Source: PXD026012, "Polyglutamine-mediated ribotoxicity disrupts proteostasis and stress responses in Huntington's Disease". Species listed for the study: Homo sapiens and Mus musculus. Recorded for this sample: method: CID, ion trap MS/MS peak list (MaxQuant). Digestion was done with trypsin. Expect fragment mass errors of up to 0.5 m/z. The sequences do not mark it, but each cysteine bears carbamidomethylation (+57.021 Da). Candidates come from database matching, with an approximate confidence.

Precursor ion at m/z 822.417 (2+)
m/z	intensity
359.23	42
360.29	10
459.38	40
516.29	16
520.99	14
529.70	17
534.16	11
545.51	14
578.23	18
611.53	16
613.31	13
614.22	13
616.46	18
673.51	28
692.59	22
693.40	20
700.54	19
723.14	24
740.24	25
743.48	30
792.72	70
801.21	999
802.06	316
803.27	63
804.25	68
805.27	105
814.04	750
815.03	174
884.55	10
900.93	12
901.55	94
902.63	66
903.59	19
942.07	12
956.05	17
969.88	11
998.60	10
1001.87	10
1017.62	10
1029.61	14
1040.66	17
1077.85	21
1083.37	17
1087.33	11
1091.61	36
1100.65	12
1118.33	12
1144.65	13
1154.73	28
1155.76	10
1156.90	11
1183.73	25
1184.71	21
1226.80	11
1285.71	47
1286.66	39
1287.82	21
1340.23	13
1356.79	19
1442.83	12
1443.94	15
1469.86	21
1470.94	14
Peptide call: [Carbamyl]-SIGTANRPMGAGEALR
How sure: medium
Ions assigned: y9 at 901.55 | y9 iso1 at 902.63 | b13 at 1285.71 | y3 at 359.23 | b13 iso1 at 1286.66 | b7 at 743.48 | y7 at 673.51 | y11-NH3 at 1154.73 | b15 at 1469.86 | b15 iso1 at 1470.94 | y11-NH3 iso1 at 1155.76 | y3 iso1 at 360.29